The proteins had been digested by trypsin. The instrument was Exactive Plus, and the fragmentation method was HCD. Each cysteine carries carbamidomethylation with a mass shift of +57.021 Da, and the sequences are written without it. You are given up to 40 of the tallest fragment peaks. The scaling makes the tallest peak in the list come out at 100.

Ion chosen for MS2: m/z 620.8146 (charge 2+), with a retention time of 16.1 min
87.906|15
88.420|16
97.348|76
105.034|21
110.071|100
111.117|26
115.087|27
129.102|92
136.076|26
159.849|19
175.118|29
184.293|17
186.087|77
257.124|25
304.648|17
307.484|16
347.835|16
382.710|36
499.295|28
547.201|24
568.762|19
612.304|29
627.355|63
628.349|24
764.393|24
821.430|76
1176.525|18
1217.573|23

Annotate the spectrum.
175.118 → y1 +R
499.295 → y5
627.355 → y7 +GA
382.710 → y8(2+) +H
821.430 → y9 +G
186.087 → b2 +AN
257.124 → b3 +A
110.071 → Imm-H
136.076 → Imm-Y

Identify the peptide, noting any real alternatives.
{"ANAYGHGAGPVAR": "secure, 99%"}

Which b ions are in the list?
b2 and b3.

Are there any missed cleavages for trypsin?
Missed cleavages: none.

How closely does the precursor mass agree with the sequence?
Referenced to the computed m/z of 620.8127, the error is +3.0 ppm.